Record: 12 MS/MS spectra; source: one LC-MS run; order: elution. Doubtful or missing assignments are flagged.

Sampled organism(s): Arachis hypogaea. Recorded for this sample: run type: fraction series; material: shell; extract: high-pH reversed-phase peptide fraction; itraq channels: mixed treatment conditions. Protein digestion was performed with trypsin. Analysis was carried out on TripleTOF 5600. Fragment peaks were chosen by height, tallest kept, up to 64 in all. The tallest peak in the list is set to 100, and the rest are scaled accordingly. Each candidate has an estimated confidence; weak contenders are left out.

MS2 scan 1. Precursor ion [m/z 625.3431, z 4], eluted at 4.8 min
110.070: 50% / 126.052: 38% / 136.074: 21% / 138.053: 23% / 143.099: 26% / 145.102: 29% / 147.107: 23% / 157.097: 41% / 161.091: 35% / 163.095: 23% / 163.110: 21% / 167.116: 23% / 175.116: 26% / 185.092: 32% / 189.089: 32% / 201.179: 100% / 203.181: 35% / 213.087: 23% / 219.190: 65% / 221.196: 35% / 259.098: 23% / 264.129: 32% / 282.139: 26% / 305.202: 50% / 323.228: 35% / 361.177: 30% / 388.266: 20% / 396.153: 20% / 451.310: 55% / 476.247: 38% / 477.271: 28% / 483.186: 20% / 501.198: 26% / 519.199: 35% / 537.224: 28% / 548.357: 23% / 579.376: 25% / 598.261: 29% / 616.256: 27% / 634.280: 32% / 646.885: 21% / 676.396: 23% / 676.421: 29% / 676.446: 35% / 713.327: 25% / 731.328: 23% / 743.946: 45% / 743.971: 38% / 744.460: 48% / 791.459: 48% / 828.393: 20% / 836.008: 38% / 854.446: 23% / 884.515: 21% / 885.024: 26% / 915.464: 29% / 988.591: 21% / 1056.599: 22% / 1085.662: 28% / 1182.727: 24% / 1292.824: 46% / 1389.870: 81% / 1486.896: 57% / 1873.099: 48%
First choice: TSSSSSPPPPSPPPSK[iTRAQ8plex]PQK[iTRAQ8plex] 99%
Modified residues: an iTRAQ 8-plex tag on K16 and an iTRAQ 8-plex tag on K19 | Calculated monoisotopic mass: 2497.3638 Da | Species: Arachis hypogaea
Ions assigned: a2 = 161.091, b2 = 189.089, y1 = 451.310, b6-H2O = 519.199, b6 = 537.224, y2 = 579.376, b7-H2O = 616.256, b7 = 634.280, y3 = 676.421, b8 = 731.328, y8²⁺ = 743.971, y10²⁺ = 836.008, y6 = 1292.824, y7 = 1389.870, y8 = 1486.896

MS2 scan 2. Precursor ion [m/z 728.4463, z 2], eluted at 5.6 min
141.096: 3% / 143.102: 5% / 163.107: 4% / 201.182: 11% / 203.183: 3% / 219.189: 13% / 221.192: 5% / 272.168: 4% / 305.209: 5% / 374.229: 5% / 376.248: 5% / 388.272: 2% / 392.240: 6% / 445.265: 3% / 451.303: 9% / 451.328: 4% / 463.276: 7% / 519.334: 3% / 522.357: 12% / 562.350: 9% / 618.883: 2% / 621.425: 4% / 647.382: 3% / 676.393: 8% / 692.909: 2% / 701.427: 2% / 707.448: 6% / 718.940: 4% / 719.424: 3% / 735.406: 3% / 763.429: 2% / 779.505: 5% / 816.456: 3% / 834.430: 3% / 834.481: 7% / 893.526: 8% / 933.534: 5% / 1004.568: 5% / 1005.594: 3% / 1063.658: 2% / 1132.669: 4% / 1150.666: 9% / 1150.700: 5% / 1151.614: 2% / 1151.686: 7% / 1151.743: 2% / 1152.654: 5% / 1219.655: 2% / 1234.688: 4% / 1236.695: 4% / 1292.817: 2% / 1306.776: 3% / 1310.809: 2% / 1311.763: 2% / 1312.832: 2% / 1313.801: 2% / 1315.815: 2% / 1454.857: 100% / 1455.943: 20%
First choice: [iTRAQ8plex]-SAVNSAVAK[iTRAQ8plex] picked at isotope +1 99%
Modified residues: an iTRAQ 8-plex tag on the N-terminus and an iTRAQ 8-plex tag on K9 | Calculated monoisotopic mass: 1453.8714 Da
Ions assigned: b1 = 392.240, b2-H2O = 445.265, b2 = 463.276, y2 = 522.357, b3 = 562.350, y3 = 621.425, b4 = 676.393, p-H2O²⁺ = 718.940, p-NH3²⁺ = 719.424, b5 = 763.429, y5 = 779.505, b6-H2O = 816.456, y6 = 893.526, b7 = 933.534, b8 = 1004.568, y8 = 1063.658

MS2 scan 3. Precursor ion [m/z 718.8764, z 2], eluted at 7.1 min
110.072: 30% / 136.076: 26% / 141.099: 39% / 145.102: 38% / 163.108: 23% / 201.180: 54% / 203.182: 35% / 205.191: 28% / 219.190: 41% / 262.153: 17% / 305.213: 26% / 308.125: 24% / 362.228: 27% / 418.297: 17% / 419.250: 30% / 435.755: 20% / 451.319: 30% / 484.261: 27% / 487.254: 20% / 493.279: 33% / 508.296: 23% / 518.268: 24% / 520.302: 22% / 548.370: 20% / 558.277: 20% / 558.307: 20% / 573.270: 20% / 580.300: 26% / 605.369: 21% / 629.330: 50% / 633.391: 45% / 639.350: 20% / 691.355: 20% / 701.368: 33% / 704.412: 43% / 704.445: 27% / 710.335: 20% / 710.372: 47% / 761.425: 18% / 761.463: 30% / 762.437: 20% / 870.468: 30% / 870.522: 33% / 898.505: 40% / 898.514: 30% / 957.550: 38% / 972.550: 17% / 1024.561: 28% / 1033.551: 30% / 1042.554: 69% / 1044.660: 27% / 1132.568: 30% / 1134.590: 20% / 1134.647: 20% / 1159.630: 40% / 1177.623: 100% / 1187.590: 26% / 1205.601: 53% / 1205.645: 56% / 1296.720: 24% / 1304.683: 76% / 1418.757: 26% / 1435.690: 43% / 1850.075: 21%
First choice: [iTRAQ8plex]-NTLAGHSGYVN 99%
Modified residues: an iTRAQ 8-plex tag on the N-terminus | Calculated monoisotopic mass: 1435.7362 Da | Species: Arachis hypogaea
Ions assigned: imm H = 110.072, imm Y = 136.076, cleaved tag = 305.213, internal SGY = 308.125, b1 = 419.250, b7-H2O²⁺ = 484.261, b7²⁺ = 493.279, b2 = 520.302, b3 = 633.391, b4 = 704.412, p-NH3²⁺ = 710.372, b6 = 898.505, b8-H2O = 1024.561, b8 = 1042.554, a9 = 1177.623, b9-H2O = 1187.590, b9 = 1205.601, b10 = 1304.683

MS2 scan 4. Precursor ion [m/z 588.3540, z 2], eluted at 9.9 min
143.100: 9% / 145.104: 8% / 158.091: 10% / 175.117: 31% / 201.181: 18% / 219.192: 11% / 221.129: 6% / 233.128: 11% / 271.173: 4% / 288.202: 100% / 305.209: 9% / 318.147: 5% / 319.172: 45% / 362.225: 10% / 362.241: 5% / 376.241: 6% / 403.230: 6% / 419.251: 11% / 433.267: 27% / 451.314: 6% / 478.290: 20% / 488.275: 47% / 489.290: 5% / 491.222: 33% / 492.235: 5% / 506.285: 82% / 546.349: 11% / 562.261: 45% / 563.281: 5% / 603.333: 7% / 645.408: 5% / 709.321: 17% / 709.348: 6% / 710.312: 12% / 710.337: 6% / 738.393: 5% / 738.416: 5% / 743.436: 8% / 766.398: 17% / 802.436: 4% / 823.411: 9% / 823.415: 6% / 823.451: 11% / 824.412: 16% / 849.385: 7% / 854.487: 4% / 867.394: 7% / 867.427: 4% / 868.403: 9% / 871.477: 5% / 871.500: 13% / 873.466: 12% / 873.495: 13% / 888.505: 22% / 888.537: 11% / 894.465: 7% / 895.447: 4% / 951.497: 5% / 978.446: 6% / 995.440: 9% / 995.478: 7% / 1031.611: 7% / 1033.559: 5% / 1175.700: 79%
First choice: [iTRAQ8plex]-QIVQN[Deamidated]LR 99%
Modified residues: an iTRAQ 8-plex tag on the N-terminus and deamidation on N5 | Calculated monoisotopic mass: 1174.6977 Da
Ions assigned: y1-NH3 = 158.091, y1 = 175.117, y2-NH3 = 271.173, y2 = 288.202, cleaved tag = 305.209, y3 = 403.230, b1 = 433.267, b2 = 546.349, b3 = 645.408, y6 = 743.436, b5-NH3 = 871.477, b5 = 888.505, p = 1175.700

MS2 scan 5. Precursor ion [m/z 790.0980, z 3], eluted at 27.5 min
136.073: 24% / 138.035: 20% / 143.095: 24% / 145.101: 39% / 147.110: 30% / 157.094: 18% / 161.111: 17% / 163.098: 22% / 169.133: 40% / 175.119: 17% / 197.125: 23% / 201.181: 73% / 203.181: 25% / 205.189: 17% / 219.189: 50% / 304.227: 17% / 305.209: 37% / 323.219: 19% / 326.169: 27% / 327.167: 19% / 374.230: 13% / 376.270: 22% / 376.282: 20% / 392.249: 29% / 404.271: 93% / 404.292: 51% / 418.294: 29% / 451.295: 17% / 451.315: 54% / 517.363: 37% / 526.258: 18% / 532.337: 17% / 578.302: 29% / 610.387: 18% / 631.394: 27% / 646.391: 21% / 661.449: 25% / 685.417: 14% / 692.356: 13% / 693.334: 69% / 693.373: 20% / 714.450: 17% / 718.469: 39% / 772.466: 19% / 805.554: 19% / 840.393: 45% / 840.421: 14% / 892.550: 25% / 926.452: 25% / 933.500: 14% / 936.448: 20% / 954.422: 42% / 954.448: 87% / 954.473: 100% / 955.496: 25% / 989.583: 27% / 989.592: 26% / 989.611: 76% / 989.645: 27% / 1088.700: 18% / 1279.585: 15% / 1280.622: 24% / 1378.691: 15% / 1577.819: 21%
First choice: [iTRAQ8plex]-SADDFNPVEVPSSGPLK[iTRAQ8plex] picked at isotope +1 99%
Modified residues: an iTRAQ 8-plex tag on the N-terminus and an iTRAQ 8-plex tag on K17 | Calculated monoisotopic mass: 2366.2579 Da
Ions assigned: cleaved tag = 305.209, internal PVE = 326.169, b1 = 392.249, y1 = 451.315, b3 = 578.302, y3 = 661.449, b4 = 693.334, y4 = 718.469, b5 = 840.393, y6 = 892.550, a6 = 926.452, b6-H2O = 936.448, b6 = 954.448, y7 = 989.592, b10 = 1378.691

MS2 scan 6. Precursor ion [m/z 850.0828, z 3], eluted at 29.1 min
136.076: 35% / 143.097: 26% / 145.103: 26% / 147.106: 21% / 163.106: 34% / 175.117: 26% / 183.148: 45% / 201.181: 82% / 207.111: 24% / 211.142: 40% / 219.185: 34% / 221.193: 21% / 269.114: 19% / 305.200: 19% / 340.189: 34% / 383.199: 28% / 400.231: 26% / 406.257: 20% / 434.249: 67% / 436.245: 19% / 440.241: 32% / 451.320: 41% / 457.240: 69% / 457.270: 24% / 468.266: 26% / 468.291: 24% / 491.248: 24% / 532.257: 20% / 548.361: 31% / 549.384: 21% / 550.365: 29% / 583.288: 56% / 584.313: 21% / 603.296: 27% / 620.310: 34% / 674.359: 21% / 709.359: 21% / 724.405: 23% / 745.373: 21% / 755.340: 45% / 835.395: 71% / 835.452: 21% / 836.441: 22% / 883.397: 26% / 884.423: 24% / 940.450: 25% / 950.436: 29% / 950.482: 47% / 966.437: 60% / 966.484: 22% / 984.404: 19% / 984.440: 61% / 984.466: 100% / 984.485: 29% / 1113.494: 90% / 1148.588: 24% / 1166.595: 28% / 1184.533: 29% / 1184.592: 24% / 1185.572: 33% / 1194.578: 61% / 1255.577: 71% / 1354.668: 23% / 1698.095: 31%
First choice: [iTRAQ8plex]-YN[Deamidated]GN[Deamidated]QTPLVAAYDSQYGPQR 95%
Modified residues: an iTRAQ 8-plex tag on the N-terminus, deamidation on N2 and deamidation on N4 | Calculated monoisotopic mass: 2547.2185 Da | Species: Arachis hypogaea
Ions assigned: imm Y = 136.076, y1 = 175.117, y3-NH3 = 383.199, y3 = 400.231, y5-NH3 = 603.296, y5 = 620.310, b4 = 755.340, y7 = 835.395, b5 = 883.397, y8 = 950.436, b6-H2O = 966.437, b6 = 984.466, y9 = 1113.494, a8 = 1166.595, y10 = 1184.533, b8 = 1194.578, y11 = 1255.577

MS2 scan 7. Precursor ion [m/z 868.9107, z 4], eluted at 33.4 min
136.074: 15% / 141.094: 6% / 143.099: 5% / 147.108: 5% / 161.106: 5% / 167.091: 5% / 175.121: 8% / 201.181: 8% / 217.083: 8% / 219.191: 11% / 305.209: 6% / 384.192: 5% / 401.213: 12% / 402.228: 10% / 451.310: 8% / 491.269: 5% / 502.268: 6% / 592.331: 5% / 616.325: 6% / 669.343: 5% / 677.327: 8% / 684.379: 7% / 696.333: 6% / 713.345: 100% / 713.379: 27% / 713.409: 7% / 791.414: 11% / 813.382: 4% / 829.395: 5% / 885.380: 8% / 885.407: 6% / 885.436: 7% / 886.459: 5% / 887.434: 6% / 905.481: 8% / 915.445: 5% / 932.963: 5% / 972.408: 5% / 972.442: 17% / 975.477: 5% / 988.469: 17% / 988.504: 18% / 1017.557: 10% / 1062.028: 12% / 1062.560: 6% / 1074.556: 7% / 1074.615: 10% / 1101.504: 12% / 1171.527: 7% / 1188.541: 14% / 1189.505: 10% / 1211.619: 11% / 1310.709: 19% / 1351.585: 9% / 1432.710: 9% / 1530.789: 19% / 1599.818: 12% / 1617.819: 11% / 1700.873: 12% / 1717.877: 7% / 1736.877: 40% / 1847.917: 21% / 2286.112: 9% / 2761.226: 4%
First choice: [iTRAQ8plex]-GEGQNLLGHVGYSTEQFYSESGDPNTPQ[Deamidated]R 75%; alternatively none of these 25%
Ions assigned: imm Y = 136.074, y1 = 175.121, y3-NH3 = 384.192, y3 = 401.213, b2 = 491.269, y4 = 502.268, y6-NH3 = 696.333, y6 = 713.345, y8 = 885.407, b6-NH3 = 886.459, b15-NH3²⁺ = 915.445, y17²⁺ = 972.408, y9 = 972.442, y12 = 1351.585, b13-NH3 = 1599.818, b14-NH3 = 1700.873, b14 = 1717.877

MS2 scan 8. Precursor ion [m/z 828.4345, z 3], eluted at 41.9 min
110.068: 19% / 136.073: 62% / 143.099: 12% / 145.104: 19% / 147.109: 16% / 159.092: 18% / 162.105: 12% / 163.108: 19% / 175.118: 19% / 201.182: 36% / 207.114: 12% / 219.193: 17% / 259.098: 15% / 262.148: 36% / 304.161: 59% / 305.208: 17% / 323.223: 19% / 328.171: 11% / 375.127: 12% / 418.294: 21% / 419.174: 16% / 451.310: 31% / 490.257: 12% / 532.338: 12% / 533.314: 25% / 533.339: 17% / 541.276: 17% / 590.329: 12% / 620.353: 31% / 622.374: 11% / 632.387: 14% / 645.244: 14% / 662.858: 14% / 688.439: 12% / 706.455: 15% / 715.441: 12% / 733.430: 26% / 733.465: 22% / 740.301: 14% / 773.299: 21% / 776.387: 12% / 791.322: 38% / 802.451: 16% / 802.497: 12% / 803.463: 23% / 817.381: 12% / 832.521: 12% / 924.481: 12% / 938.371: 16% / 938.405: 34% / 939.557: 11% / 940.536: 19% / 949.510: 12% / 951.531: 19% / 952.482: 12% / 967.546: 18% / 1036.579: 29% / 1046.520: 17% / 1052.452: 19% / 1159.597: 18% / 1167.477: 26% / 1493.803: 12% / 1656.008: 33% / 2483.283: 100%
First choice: [iTRAQ8plex]-VEVVTPEEHLGDVIGDLN[Deamidated]SR 60%; alternatively none of these 40%
Ions assigned: y1 = 175.118, y2 = 262.148, y4 = 490.257, b2 = 533.314, b3 = 632.387, b9²⁺ = 662.858, y15-H2O²⁺ = 817.381, b5 = 832.521, y10 = 1046.520, y11 = 1159.597, p = 2483.283

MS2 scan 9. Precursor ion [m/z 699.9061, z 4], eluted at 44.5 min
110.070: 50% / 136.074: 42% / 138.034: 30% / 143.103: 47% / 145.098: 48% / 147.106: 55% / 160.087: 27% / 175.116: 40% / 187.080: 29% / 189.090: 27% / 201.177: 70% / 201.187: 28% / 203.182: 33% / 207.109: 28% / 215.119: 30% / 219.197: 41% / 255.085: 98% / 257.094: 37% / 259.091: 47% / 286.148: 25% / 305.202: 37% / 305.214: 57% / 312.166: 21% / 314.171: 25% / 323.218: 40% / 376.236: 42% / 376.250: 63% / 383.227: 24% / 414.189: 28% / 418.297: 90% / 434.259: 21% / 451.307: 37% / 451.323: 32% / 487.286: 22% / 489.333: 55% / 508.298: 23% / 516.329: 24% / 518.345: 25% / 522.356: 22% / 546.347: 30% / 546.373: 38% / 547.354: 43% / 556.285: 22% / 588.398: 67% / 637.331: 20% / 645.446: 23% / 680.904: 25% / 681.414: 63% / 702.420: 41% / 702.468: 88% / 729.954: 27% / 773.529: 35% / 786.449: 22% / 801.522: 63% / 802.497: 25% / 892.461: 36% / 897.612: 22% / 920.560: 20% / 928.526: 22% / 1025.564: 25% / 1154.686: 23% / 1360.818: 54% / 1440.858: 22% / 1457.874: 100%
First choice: [iTRAQ8plex]-IQVGVFSATMPPEALEITRK[iTRAQ8plex] picked at isotope +1 55%; alternatively none of these 45%
Ions assigned: cleaved tag = 305.214, b1 = 418.297, y1 = 451.323, b2 = 546.347, b2+i = 547.354, y9²⁺ = 680.904, y11-NH3²⁺ = 786.449, b5 = 801.522, y9 = 1360.818, y10-NH3 = 1440.858, y10 = 1457.874

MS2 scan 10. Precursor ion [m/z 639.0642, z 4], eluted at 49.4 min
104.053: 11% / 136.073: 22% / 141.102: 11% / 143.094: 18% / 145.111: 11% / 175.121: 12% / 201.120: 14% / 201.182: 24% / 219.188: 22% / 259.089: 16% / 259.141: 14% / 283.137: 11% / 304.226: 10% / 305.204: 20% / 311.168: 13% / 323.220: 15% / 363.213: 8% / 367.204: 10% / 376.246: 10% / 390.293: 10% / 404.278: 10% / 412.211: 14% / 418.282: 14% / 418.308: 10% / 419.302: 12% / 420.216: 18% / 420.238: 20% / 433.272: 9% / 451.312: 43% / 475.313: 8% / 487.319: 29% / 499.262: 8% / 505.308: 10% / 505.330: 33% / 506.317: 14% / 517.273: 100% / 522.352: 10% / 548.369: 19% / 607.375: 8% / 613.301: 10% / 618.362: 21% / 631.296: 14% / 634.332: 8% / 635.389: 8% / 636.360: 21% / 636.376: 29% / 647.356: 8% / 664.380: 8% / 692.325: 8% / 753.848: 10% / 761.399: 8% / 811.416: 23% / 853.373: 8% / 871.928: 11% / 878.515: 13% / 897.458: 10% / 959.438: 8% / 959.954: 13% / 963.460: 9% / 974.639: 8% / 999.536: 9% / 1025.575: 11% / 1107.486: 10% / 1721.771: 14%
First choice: [iTRAQ8plex]-ISMPVNTPGQFEDFFPASSR + a sodium ion in place of a proton (+21.982 Da) (site open) 40%; alternatively none of these 60%
Ions assigned: imm M = 104.053, y1 = 175.121, y5²⁺ = 259.141, y4 = 420.216, b2-H2O = 487.319, y5-H2O = 499.262, b2 = 505.330, y5 = 517.273, b3-H2O = 618.362, b3 = 636.376, y13²⁺ = 753.848, y7 = 811.416, y17²⁺ = 959.438, y15 = 1721.771

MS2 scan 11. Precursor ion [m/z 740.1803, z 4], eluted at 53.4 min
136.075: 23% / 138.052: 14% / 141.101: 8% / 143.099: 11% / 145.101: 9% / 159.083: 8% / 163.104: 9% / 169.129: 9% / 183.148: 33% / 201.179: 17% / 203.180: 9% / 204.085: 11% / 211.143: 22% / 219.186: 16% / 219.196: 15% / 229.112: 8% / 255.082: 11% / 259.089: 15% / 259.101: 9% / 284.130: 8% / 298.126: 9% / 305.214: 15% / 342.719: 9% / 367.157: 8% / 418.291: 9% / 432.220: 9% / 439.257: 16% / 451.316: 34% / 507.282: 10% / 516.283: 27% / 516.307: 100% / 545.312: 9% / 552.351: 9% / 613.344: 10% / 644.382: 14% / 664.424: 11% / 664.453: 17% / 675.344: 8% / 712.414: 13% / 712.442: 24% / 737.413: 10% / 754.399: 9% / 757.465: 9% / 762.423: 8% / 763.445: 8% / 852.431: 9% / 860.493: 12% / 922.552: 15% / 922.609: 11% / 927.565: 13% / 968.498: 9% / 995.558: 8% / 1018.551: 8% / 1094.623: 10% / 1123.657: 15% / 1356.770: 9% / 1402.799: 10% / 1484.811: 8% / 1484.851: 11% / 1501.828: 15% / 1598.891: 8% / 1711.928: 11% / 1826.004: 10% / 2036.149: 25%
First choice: [iTRAQ8plex]-PNPVPIPLIDINYLVESDGRK[iTRAQ8plex] 85%; alternatively none of these 15%
Modified residues: an iTRAQ 8-plex tag on the N-terminus and an iTRAQ 8-plex tag on K21 | Calculated monoisotopic mass: 2956.6847 Da
Ions assigned: imm Y = 136.075, cleaved tag = 305.214, internal PLID = 439.257, y1 = 451.316, b2 = 516.307, y3 = 664.453, b4 = 712.442, b6 = 922.552, y6 = 995.558, y15²⁺ = 1018.551, y7 = 1094.623, y17²⁺ = 1123.657, y10 = 1484.811, y13 = 1826.004, y15 = 2036.149

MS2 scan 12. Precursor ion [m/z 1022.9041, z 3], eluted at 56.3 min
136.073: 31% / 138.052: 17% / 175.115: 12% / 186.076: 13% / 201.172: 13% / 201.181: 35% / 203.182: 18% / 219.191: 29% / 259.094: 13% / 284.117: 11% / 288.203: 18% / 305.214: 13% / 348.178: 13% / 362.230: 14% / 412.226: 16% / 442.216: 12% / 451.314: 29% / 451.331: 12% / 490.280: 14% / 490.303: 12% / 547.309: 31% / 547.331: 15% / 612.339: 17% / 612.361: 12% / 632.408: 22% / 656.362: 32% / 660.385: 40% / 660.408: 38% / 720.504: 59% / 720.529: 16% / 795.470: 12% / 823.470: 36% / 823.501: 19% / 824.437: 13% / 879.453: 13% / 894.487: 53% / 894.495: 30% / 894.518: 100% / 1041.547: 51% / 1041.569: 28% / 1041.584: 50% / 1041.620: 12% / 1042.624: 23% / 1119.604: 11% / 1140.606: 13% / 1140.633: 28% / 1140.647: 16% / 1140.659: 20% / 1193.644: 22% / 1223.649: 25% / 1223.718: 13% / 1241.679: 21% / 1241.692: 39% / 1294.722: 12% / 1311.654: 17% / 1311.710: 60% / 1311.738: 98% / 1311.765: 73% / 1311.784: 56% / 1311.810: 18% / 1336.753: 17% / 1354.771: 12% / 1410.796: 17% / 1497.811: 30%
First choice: [iTRAQ8plex]-GQGIYAFVTLVDSVPYSEDLRK[iTRAQ8plex] picked at isotope +1 99%
Modified residues: an iTRAQ 8-plex tag on the N-terminus and an iTRAQ 8-plex tag on K22 | Calculated monoisotopic mass: 3064.6695 Da
Ions assigned: imm Y = 136.073, cleaved tag = 305.214, b1 = 362.230, y1 = 451.314, b3 = 547.309, y8²⁺ = 656.362, b4 = 660.408, y3 = 720.504, b5 = 823.470, b6 = 894.495, b7 = 1041.569, b8 = 1140.633, b9-H2O = 1223.649, b9 = 1241.679, y8 = 1311.710, b10-H2O = 1336.753, b10 = 1354.771, y9 = 1410.796, y10 = 1497.811